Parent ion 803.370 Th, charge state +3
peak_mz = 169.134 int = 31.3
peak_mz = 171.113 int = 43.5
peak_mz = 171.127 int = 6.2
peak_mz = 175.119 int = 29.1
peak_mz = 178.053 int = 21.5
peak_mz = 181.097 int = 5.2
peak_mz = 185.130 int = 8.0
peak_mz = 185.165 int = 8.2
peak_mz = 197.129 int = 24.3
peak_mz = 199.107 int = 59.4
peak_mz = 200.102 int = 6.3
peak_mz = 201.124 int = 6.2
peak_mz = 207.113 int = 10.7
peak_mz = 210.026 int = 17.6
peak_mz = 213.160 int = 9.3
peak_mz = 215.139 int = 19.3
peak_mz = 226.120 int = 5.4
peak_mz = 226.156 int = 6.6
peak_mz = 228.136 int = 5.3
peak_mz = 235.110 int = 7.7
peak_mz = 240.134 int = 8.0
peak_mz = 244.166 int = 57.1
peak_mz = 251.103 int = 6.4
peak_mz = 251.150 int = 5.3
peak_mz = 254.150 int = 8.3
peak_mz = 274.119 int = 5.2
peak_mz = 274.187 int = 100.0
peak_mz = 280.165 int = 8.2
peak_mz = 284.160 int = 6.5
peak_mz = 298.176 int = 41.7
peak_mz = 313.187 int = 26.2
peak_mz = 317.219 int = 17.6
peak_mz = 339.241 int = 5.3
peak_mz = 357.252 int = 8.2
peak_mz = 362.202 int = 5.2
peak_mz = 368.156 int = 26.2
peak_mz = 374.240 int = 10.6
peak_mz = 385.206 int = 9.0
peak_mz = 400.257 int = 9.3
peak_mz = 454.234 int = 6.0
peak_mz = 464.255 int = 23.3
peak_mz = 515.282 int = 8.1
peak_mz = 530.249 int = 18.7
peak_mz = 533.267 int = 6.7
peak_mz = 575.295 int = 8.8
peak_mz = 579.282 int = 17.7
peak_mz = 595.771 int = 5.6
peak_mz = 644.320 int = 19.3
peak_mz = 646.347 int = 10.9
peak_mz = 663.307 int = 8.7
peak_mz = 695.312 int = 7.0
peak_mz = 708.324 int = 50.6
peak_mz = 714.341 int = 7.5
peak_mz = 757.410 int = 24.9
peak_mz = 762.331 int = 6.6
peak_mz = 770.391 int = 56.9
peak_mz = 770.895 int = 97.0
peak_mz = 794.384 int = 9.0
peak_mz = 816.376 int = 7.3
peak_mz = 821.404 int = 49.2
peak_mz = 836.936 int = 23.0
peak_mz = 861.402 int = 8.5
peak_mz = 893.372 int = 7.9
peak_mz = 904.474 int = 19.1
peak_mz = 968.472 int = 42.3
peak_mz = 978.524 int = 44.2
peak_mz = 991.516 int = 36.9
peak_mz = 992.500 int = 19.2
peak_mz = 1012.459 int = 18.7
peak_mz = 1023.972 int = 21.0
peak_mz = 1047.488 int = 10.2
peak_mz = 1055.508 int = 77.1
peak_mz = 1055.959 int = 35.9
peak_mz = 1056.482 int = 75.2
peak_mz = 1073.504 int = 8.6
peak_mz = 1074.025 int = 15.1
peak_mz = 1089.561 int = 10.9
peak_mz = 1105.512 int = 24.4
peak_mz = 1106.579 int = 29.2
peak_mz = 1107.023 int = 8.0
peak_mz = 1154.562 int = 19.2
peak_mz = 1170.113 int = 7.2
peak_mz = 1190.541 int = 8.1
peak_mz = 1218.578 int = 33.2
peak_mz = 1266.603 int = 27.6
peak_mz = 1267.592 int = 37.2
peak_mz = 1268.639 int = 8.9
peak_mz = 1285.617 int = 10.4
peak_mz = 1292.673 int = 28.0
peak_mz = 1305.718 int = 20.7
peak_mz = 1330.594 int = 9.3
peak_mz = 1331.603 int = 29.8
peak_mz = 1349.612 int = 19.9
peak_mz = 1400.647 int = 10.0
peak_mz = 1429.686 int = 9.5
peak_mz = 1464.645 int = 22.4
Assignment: TPVSSTNEKDMYSFLEDM(ox)GLK 99%
Modifications: oxidation on M18; Elemental formula: C103H162N24O38S2; Calculated mass: 2407.0923 Da; Matched intensity: 42%; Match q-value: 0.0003; From protein: Alpha-2-macroglobulin (A2M, P01023); Species: Homo sapiens; Observed mass: 2407.088 Da; Peptide ends: one end was not made by the enzyme; Order taken from the database: T1-P2, S5-N7, G19-K21
Annotated peaks: y3 at 317.219, y4 at 464.255, y5 at 579.282, y6 at 708.324, y7 at 821.404, y8 at 968.472, y9 at 1055.508, y10 at 1218.578, y11 at 1349.612, y12 at 1464.645, y14²⁺ at 861.402, y17²⁺ at 1012.459, y18²⁺ at 1055.959, y19²⁺ at 1105.512, b2 at 199.107, b3 at 298.176, b4 at 385.206, b8 at 816.376, b10²⁺ at 530.249, b11 at 1190.541, b11²⁺ at 595.771, y4-CH4SO at 400.257, y5-CH4SO at 515.282, y7-CH4SO at 757.410, y8-CH4SO at 904.474, y9-CH4SO at 991.516, y11-CH4SO at 1285.617, y11-H2O at 1331.603, y12-CH4SO at 1400.647, y18-CH4SO²⁺ at 1023.972, y19-CH4SO²⁺ at 1073.504, b2-H2O at 181.097, b3-H2O at 280.165, b5-H2O at 454.234, a2 at 171.113, int. PVS at 284.160

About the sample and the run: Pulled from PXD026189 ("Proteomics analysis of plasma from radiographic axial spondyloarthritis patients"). Origin (species): Homo sapiens. Plasma depleted of six abundant proteins (Hu6 affinity cartridge), short SDS-PAGE migration, single band excised, trypsin digestion, label-free LC-MS/MS on Q Exactive HF. Sample details: material: depleted plasma; treatment: adalimumab; clinical group: axial spondyloarthritis, non-responder. Proteolysis was carried out with trypsin. Measured on Q Exactive HF.